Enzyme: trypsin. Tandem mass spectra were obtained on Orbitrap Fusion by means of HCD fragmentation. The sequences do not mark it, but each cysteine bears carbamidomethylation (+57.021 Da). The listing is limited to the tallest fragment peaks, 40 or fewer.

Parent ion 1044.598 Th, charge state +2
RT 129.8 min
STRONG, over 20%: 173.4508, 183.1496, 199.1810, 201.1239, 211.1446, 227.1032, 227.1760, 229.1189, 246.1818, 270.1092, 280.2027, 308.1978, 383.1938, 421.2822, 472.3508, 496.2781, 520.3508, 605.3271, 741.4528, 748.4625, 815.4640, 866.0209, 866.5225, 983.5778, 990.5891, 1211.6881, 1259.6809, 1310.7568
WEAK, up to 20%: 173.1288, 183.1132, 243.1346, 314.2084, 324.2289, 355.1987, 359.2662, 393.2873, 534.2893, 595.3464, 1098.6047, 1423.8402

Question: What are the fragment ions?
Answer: a2 = 201.1239, b2 = 229.1189, y2 = 246.1818, internal-PGD = 270.1092, internal-PPI = 308.1978, internal-PII = 324.2289, y3 = 359.2662, internal-PGDI = 383.1938, internal-PPII = 421.2822, y4 = 472.3508, internal-PGDII = 496.2781, internal-PPIIV = 520.3508, internal-PGDIIV = 595.3464, y7 = 741.4528, y16(2+) = 866.0209, y16(2+) M+1 = 866.5225, y9 = 983.5778, b9 = 990.5891, y10 = 1098.6047, y11 = 1211.6881, y12 = 1310.7568, y13 = 1423.8402

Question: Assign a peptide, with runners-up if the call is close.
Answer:
  EVEPPIIVLDLEPGDIIVK - 98%

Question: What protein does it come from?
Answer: Uncharacterized protein (HMPREF0397_1995, D5RFL0), residues 38 to 56.

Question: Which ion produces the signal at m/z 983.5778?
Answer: The peak at m/z 983.5778 belongs to y9, i.e. the last 9 residues (LEPGDIIVK), charge 1+.

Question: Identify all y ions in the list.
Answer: y2, y3, y4, y7, y9, y10, y11, y12, y13 and y16.